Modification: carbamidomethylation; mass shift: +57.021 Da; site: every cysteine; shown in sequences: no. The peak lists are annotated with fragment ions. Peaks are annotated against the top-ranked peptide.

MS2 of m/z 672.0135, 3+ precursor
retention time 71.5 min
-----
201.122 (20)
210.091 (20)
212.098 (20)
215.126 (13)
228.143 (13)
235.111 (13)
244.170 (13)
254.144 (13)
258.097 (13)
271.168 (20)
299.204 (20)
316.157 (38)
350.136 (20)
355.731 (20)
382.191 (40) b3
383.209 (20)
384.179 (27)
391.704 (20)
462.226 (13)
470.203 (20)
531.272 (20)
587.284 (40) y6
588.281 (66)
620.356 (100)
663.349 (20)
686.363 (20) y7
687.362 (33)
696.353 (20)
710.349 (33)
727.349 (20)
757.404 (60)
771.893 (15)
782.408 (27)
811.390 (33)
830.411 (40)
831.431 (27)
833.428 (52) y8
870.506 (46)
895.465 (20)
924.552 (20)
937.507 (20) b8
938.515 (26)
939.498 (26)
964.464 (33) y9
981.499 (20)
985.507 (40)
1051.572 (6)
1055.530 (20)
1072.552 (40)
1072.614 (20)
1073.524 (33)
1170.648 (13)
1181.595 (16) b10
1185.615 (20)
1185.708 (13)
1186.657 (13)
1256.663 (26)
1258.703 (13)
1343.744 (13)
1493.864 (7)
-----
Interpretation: LMHLSQLNIMFVGGPNSR
Probability correct: 0.90
Other candidates: none
Elemental formula: C88H144N26O24S2 | Calculated monoisotopic mass: 2013.0288 Da | Precursor mass error: -5.0 ppm | Share of listed intensity explained: 14% | Cleavages seen: 6 of 17 | Protein match: 3-hydroxyanthranilate 3,4-dioxygenase (HAAO, A0A8C7PR48) | Residues: 29-46 | Residues whose order the peaks leave open: L1-H3, L4-N8, G13-R18

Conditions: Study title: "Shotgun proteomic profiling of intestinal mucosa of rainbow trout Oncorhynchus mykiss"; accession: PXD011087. The sample comes from Oncorhynchus mykiss. Recorded for this sample: material: posterior intestinal mucosa; treatment: Yersinia ruckeri biotype 1 (CSF007-82) bath exposure; time: 3 days post exposure; extract: FASP tryptic digest. Digestion of the proteins employed trypsin. Source instrument: TripleTOF 5600.